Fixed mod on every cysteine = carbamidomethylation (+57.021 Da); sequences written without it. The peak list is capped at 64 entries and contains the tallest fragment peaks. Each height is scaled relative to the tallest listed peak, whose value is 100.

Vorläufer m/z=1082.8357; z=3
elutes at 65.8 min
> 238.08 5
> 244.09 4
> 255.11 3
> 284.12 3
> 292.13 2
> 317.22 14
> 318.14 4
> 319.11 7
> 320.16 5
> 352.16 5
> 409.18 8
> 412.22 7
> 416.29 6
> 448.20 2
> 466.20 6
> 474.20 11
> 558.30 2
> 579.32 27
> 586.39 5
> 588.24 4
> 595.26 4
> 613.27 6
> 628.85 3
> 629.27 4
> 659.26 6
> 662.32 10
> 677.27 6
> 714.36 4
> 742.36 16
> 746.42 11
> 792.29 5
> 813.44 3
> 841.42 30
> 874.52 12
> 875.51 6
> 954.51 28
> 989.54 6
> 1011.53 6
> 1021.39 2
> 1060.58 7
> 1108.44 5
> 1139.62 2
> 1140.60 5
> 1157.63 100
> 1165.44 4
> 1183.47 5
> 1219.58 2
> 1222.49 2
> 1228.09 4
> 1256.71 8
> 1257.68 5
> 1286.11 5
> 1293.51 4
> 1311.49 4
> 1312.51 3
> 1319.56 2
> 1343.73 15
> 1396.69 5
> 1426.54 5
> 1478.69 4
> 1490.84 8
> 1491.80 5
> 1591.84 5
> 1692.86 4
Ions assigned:
m/z 317.22: y3
m/z 416.29: y4
m/z 586.39: y6
m/z 746.42: y7
m/z 874.52: y8
m/z 989.54: y9
m/z 1060.58: y10
m/z 1157.63: y11
m/z 579.32: y11++
m/z 1256.71: y12
m/z 628.85: y12++
m/z 1343.73: y13
m/z 1591.84: y15
m/z 1228.09: y23++
m/z 319.11: b4
m/z 677.27: b8
m/z 792.29: b9
m/z 1183.47: b13
m/z 1311.49: b14
m/z 1426.54: b15
m/z 1139.62: y11-H2O
m/z 1140.60: y11-NH3
m/z 1219.58: y23-NH3++
m/z 255.11: b4-CH4SO
m/z 352.16: b5-CH4SO
m/z 409.18: b6-CH4SO
m/z 466.20: b7-CH4SO
m/z 613.27: b8-CH4SO
m/z 659.26: b8-H2O
m/z 1165.44: b13-H2O
m/z 1293.51: b14-H2O
m/z 244.09: internal QD
m/z 284.12: internal PAD
m/z 292.13: internal YQ
m/z 412.22: internal PADK
m/z 474.20: internal PGGFD
Best candidate: GM[Oxidation]GGPGGFDGGNYQDQTTFSVPADKCGLVIGK (0.99)
Modifications: oxidation on M2; Chemical formula: C139H212N38O48S2; Monoisotopic mass: 3245.4758 Da; Mass error: +2.9 ppm; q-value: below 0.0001; Observed mass: 3245.485 Da; Order not fixed by the main ion series: G1-G4, P5-F8, G10-Y13, Q16-T17, T18-F19, G27-L28, I30-K32

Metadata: Sample organism: Dreissena polymorpha. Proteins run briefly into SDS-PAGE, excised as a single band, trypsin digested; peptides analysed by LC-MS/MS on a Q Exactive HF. The proteins were cleaved with trypsin.